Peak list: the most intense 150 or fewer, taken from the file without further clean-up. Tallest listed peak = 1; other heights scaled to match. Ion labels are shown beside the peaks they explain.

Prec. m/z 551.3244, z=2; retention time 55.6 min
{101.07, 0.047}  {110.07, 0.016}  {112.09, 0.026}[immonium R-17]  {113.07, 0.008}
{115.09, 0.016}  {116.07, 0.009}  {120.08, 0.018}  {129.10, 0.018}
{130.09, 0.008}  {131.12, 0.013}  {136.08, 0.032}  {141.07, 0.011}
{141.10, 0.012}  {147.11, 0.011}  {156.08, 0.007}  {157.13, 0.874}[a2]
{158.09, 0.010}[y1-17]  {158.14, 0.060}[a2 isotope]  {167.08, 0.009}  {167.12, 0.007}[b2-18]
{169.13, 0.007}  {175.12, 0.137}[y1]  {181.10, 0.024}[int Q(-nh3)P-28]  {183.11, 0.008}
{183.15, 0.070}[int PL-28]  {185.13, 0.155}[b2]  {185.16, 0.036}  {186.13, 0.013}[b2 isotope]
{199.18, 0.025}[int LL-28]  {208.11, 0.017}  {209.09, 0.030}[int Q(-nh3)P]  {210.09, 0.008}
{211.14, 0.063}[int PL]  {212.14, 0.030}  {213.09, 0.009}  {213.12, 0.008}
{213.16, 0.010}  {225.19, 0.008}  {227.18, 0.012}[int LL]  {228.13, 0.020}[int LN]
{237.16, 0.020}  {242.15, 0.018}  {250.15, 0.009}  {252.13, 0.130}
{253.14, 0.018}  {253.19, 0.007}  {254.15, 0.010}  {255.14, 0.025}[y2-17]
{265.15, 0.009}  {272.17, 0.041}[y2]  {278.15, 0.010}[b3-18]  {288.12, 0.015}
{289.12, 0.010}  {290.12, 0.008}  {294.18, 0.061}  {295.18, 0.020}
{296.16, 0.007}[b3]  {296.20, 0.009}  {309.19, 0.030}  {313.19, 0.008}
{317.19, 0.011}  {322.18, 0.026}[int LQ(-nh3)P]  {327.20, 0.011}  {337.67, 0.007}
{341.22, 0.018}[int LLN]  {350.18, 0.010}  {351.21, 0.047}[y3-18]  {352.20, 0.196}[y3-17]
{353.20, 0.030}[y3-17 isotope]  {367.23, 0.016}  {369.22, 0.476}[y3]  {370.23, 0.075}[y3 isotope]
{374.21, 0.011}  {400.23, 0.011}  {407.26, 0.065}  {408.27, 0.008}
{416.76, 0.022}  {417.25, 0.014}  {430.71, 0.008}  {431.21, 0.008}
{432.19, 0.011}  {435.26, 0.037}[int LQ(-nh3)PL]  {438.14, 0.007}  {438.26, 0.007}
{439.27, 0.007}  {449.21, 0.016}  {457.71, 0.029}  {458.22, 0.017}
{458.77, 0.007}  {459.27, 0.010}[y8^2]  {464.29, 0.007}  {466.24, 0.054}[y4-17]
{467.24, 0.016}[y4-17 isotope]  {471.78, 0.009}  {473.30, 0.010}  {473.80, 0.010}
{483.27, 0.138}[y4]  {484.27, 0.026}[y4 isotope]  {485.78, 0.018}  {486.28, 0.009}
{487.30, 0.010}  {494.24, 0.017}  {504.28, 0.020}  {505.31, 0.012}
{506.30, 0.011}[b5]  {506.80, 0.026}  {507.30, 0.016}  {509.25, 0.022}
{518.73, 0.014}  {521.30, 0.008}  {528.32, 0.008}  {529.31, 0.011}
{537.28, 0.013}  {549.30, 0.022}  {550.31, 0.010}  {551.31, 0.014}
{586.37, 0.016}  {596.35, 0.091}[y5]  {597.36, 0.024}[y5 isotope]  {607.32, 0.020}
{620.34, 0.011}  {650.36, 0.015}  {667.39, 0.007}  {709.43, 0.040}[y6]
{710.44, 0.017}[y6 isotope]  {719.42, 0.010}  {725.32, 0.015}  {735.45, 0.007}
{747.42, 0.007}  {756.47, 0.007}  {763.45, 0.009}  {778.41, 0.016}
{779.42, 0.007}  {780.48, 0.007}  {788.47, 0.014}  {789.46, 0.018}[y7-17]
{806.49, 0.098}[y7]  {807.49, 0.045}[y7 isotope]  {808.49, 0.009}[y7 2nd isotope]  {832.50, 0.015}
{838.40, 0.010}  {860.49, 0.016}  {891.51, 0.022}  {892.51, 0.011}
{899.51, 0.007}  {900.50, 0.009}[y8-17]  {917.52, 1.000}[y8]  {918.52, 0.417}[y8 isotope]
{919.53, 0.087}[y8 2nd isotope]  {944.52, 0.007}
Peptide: ALQ(-nh3)PLLNPPR (90%)
Modified residues: ammonia loss on Q3
Theoretical neutral mass: 1100.6342 Da
Error: +0.0 ppm
Explained intensity: 74%
Bond coverage: 8 of 9
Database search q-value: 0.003
Neutral mass: 1100.634 Da

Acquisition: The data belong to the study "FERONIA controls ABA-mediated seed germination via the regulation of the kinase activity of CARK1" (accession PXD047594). Species of origin: Arabidopsis thaliana. Experimental condition: material: immunoprecipitated protein; extract: immunoprecipitation, tryptic digest. Proteins were subjected to digestion with trypsin. The instrument in this experiment was Q Exactive HF; ions were fragmented by HCD.